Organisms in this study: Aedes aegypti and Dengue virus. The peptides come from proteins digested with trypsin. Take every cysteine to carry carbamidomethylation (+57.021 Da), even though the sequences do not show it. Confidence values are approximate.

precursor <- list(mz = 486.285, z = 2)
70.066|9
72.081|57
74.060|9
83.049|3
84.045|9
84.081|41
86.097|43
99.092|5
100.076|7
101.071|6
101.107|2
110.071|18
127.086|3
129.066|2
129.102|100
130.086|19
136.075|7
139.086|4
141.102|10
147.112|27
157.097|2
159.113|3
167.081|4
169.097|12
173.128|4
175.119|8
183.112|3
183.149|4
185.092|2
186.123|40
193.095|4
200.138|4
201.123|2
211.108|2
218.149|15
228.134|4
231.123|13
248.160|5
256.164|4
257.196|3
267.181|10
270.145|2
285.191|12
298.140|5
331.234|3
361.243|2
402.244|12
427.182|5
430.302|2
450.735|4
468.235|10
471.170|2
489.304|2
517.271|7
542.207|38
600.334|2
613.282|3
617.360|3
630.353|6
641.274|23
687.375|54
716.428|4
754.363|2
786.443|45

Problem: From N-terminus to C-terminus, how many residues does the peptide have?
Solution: 9 residues in total.

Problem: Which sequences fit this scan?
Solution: GKVGLDNIR (99%)

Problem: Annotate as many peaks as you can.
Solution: 72.081 (V immonium), 84.081 (K-NH3 immonium), 86.097 (L/I immonium), 101.107 (K immonium), 169.097 (b2-NH3), 175.119 (y1), 186.123 (b2), 257.196 (a3), 267.181 (b3-H2O), 285.191 (b3), 402.244 (y3), 517.271 (y4), 630.353 (y5), 687.375 (y6), 786.443 (y7)

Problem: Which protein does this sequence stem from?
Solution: RNA helicase (5564860, A0A1S4F806, Aedes aegypti), residues 443 to 451; it is shared, with other genes numbering 1.

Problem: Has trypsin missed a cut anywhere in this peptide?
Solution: The count is 1, after K2.